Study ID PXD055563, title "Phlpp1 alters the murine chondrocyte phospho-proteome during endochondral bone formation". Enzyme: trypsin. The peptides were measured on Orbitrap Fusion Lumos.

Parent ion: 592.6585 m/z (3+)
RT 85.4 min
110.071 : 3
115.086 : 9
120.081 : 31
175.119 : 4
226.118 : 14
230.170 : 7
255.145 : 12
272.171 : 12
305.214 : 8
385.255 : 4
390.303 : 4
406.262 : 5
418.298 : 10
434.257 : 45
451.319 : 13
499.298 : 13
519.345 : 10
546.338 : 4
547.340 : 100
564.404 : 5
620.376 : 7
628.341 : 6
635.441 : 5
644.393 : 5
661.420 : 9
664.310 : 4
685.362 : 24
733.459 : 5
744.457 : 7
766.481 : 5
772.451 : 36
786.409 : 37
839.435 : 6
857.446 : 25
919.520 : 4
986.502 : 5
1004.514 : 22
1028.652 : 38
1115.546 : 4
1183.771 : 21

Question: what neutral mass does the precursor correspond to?
1774.954 Da; that is (m/z − 1.00728) times 3.

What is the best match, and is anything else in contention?
- [+304.2071]-ELPQFATGENLPR: 99%

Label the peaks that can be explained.
175.119,y1
272.171,y2
385.255,y3
499.298,y4
628.341,y5
685.362,y6
786.409,y7
857.446,y8
1004.514,y9
434.257,b1
547.340,b2
644.393,b3
772.451,b4
919.520,b5
255.145,y2-NH3
839.435,y8-H2O
986.502,y9-H2O
1115.546,y10-NH3
406.262,a1
519.345,a2
744.457,a4
226.118,internal PQ
120.081,immonium F
305.214,intact tag

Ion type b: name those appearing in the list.
b1, b2, b3, b4 and b5.